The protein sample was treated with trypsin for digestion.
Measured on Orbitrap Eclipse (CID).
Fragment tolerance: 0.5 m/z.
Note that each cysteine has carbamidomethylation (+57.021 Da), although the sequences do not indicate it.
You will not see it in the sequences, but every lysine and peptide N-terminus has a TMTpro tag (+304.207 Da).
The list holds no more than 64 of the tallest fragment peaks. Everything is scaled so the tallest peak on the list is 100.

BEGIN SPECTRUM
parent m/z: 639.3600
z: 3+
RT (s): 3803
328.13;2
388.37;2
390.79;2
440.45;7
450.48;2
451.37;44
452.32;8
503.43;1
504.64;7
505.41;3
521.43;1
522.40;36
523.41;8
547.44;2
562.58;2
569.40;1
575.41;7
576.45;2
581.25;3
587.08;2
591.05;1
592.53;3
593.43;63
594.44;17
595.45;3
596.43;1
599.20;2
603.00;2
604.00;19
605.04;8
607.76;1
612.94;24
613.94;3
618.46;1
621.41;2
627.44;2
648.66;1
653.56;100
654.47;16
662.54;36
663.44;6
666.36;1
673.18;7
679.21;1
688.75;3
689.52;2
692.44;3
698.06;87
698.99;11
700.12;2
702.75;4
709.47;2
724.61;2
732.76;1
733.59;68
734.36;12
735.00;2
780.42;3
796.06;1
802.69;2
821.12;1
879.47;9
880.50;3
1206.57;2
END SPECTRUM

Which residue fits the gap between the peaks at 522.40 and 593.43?
Spacing 71.03 -> alanine (A), residue mass 71.04.

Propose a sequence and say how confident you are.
{"SLGM[Oxidation]AVEDTVAAK": "confident"}

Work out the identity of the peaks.
b6^2 440.45
y1 451.37
y1 iso1 452.32
y2 522.40
y2 iso1 523.41
y3-18 575.41
y3-18 iso1 576.45
y3 593.43
y3 iso1 594.44
b9-18^2 604.00
b9^2 612.94
b10-18^2 653.56
b10^2 662.54
y4 692.44
b11^2 698.06
b4 709.47
b12^2 733.59
b5 780.42
b6 879.47
b6 iso1 880.50